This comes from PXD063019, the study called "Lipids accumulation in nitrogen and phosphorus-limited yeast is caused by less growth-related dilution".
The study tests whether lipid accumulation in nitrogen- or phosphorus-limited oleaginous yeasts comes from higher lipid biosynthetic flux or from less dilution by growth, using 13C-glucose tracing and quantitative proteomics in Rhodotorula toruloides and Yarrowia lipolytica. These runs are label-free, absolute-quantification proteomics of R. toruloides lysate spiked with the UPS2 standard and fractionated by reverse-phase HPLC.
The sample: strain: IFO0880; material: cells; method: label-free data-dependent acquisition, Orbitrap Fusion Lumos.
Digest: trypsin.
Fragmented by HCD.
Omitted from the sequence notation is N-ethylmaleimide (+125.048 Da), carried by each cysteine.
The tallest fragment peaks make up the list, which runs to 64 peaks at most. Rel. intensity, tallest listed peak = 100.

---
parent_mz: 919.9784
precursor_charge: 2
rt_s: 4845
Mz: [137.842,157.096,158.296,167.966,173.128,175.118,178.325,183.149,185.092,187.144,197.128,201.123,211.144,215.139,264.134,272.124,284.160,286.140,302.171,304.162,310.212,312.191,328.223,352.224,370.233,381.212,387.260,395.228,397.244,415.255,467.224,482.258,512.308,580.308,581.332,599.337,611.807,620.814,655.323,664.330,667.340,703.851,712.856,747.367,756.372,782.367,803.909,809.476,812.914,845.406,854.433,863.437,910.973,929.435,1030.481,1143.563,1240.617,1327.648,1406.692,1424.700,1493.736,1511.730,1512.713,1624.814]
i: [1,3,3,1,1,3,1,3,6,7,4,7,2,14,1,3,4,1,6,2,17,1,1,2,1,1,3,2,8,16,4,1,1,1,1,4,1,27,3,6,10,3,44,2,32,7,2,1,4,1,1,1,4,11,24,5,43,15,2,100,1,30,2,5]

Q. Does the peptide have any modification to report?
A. No.

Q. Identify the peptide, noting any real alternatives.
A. LTISPSPITFDSIYER - 0.99

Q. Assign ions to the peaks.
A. [(175.118, "y1"), (304.162, "y2"), (467.224, "y3"), (580.308, "y4"), (667.340, "y5"), (782.367, "y6"), (929.435, "y7"), (1030.481, "y8"), (1143.563, "y9"), (1240.617, "y10"), (620.814, "y10++"), (1327.648, "y11"), (664.330, "y11++"), (1424.700, "y12"), (712.856, "y12++"), (1511.730, "y13"), (756.372, "y13++"), (1624.814, "y14"), (812.914, "y14++"), (863.437, "y15++"), (215.139, "b2"), (328.223, "b3"), (415.255, "b4"), (512.308, "b5"), (599.337, "b6"), (809.476, "b8"), (611.807, "y10-H2O++"), (655.323, "y11-H2O++"), (1406.692, "y12-H2O"), (703.851, "y12-H2O++"), (1493.736, "y13-H2O"), (747.367, "y13-H2O++"), (803.909, "y14-H2O++"), (854.433, "y15-H2O++"), (197.128, "b2-H2O"), (310.212, "b3-H2O"), (397.244, "b4-H2O"), (581.332, "b6-H2O"), (187.144, "a2"), (387.260, "a4"), (910.973, "p-H2O++"), (157.096, "int SP-CO"), (173.128, "int IS-CO"), (183.149, "int PI-CO"), (185.092, "int SP"), (201.123, "int IS"), (211.144, "int PI"), (272.124, "int SPS"), (284.160, "int TIS-H2O"), (302.171, "int TIS"), (312.191, "int PIT"), (395.228, "int PSPI")]

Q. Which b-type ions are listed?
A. b2, b3, b4, b5, b6 and b8.

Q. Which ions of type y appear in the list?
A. y1, y2, y3, y4, y5, y6, y7, y8, y9, y10, y11, y12, y13, y14 and y15.

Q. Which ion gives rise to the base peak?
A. The ion y12 gives the peak at m/z 1424.700; it corresponds to the last 12 residues (PSPITFDSIYER), charge 1+.

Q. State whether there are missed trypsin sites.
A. Missed sites: 0.